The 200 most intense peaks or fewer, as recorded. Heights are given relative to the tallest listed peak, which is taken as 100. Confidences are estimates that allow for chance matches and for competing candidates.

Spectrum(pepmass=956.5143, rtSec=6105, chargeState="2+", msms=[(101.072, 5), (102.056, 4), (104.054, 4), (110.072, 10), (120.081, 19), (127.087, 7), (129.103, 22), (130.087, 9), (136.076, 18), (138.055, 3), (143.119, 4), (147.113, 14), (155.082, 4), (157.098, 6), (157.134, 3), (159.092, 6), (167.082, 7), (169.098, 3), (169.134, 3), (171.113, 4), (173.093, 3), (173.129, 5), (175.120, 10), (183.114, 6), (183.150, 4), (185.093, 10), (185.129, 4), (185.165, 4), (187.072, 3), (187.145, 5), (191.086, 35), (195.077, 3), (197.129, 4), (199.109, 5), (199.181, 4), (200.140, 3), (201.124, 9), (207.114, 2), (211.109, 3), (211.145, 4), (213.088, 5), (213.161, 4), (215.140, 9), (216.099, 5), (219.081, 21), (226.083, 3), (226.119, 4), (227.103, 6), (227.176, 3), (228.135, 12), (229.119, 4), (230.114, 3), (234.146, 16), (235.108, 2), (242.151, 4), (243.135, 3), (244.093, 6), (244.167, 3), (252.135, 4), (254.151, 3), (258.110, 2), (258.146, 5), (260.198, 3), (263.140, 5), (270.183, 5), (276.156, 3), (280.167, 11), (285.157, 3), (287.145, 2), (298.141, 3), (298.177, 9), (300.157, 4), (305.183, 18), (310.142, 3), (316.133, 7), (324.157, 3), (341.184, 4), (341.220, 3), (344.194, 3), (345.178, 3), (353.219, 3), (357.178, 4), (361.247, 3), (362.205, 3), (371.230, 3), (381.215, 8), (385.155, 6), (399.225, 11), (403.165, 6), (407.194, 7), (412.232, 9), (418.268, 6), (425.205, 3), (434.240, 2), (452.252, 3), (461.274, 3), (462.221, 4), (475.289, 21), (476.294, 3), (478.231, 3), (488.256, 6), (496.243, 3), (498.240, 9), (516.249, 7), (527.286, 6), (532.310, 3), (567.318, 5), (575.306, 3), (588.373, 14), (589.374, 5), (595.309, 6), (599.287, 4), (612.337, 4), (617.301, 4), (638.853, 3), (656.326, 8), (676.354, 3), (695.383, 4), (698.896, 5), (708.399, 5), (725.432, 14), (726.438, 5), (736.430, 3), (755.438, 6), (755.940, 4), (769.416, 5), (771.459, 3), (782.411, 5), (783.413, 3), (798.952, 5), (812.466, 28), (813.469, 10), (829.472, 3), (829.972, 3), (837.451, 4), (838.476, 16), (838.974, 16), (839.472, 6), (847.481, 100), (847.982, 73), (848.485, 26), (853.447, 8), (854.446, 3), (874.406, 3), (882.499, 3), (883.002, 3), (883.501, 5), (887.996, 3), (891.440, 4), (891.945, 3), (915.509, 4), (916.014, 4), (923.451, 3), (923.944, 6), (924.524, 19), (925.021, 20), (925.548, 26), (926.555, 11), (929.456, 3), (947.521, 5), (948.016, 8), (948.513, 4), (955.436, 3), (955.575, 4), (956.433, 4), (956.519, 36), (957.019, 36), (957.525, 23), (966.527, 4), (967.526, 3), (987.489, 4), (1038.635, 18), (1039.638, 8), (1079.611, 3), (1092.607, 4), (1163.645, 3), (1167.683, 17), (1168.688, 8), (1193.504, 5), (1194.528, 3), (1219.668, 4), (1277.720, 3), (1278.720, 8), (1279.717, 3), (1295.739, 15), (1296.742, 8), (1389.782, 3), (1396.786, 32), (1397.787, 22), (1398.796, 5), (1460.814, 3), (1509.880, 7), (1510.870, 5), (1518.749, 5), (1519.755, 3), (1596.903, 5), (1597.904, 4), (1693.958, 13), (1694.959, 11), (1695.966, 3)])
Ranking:
* M(ox)APSLTQEILSHLGLASK: 99%
Modified residues: oxidation on M1
Formula: C83H142N22O27S
Calculated mass: 1911.0135 Da
Cleavages seen: 17 of 17
Protein: Annexin A9 (ANXA9, O76027)
Residues: 8-25
Species: Homo sapiens
Measured neutral mass: 1911.014 Da
Fragment assignments:
mz,ion
847.481,y16++
847.982,y16++ isotope
956.519,precursor++
957.019,precursor++ isotope
191.086,a2
1396.786,y13
812.466,y8
848.485,y16++ 2nd isotope
925.548,y9
957.525,precursor++ 2nd isotope
129.103,y1-H2O
1397.787,y13 isotope
219.081,b2
475.289,y5
925.021,precursor-CH4SO++ isotope
924.524,precursor-CH4SO++
1038.635,y10
305.183,y3
1167.683,y11
838.974,y16-H2O++ isotope
838.476,y16-H2O++
234.146,y2
1295.739,y12
725.432,y7
147.113,y1
588.373,y6
1693.958,y16
280.167,internal-PSL-H2O
399.225,internal-PSLT
926.555,y9 isotope
1694.959,y16 isotope
110.072,Imm-H
185.093,internal-PS
813.469,y8 isotope
201.124,internal-SL
498.240,b5-H2O
298.177,internal-PSL
130.087,y1-NH3
215.140,internal-LT
1168.688,y11 isotope
1039.638,y10 isotope
1296.742,y12 isotope
656.326,internal-PSLTQE
1278.720,y12-NH3
948.016,precursor-H2O++ isotope
516.249,b5
1509.880,y14
167.082,internal-PS-H2O
316.133,b3
385.155,b4-H2O
183.114,internal-SL-H2O
403.165,b4
418.268,y4
839.472,y16-H2O++ 2nd isotope
488.256,a5
157.098,internal-PS-CO
755.438,y14++
527.286,internal-PSLTQ
698.896,y13++
1398.796,y13 2nd isotope
173.129,internal-SL-CO
883.501,y17++ isotope
187.145,internal-LT-CO
101.072,Imm-Q
947.521,precursor-H2O++
589.374,y6 isotope
726.438,y7 isotope
798.952,y15++
1596.903,y15
242.151,internal-GLA
755.940,y14++ isotope
102.056,Imm-E
197.129,internal-LT-H2O
252.135,b3-CH4SO
155.082,b2-CH4SO
185.129,internal-LA
617.301,b6
948.513,precursor-H2O++ 2nd isotope
599.287,b6-H2O
987.489,b9
171.113,internal-LG
104.054,Imm-M
143.119,internal-LG-CO
1597.904,y15 isotope
199.181,internal-IL-CO
243.135,internal-EI
169.098,internal-AP
883.002,y17++
1279.717,y12-NH3 isotope
230.114,internal-TQ
157.134,internal-LA-CO
874.406,b8
1277.720,y12-H2O
1695.966,y16 2nd isotope
476.294,y5 isotope
452.252,b5-CH4SO
227.176,internal-IL
258.110,internal-QE

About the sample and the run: Taxonomy: Homo sapiens. Digestion enzyme: trypsin. Peptides were fragmented with HCD.